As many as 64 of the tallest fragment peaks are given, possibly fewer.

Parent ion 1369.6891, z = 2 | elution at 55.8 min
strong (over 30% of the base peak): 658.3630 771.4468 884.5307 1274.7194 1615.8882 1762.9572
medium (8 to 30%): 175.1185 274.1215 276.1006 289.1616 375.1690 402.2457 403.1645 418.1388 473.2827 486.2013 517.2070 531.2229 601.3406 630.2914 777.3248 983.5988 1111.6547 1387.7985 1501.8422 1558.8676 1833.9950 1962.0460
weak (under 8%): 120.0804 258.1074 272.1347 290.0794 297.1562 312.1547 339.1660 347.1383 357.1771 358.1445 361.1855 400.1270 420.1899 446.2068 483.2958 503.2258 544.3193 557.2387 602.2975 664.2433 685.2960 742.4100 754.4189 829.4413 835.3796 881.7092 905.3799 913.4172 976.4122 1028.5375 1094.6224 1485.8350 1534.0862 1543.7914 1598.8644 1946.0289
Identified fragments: 120.0804 (imm. F) | 175.1185 (y1) | 258.1074 (int EQ) | 272.1347 (y2-NH3) | 274.1215 (b2) | 276.1006 (int M(+15.99)Q) | 289.1616 (y2) | 290.0794 (int C(+57.02)E) | 339.1660 (int EQV-H2O) | 347.1383 (int M(+15.99)QA) | 357.1771 (int EQV) | 375.1690 (a3) | 400.1270 (int C(+57.02)EQ-H2O) | 402.2457 (y3) | 403.1645 (b3) | 418.1388 (int C(+57.02)EQ) | 446.2068 (int VM(+15.99)QA) | 473.2827 (y4) | 503.2258 (a4) | 517.2070 (int C(+57.02)EQV) | 531.2229 (b4) | 544.3193 (y5) | 601.3406 (y6) | 602.2975 (a5) | 630.2914 (b5) | 658.3630 (y7) | 754.4189 (y8-NH3) | 771.4468 (y8) | 777.3248 (b6) | 884.5307 (y9) | 905.3799 (b7) | 976.4122 (b8) | 983.5988 (y10) | 1094.6224 (y11-NH3) | 1111.6547 (y11) | 1274.7194 (y12) | 1387.7985 (y13) | 1501.8422 (y14) | 1558.8676 (y15) | 1598.8644 (y16-NH3) | 1615.8882 (y16) | 1762.9572 (y17) | 1833.9950 (y18) | 1962.0460 (y19)
Best hit: IC(+57.02)EQVM(+15.99)QAFGGNIYQVIIGGAALNR
Match confidence: almost certain, 99%
Modified residues: carbamidomethylation on C2 and oxidation on M6; Theoretical neutral mass: 2737.3680 Da; Precursor mass error: -1.6 ppm; Backbone bonds with an ion: 23 of 24; Precursor neutral mass: 2737.364 Da

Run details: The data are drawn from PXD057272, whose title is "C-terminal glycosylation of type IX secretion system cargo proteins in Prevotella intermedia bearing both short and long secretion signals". Origin (species): Prevotella intermedia ATCC 25611 = DSM 20706. Conditions of this sample: strain: ATCC 25611; medium: brain-heart infusion and tryptic soy broth with hemin, vitamin K and cysteine; time: 24 h growth. Protease: trypsin. Data acquired on Orbitrap Fusion Lumos.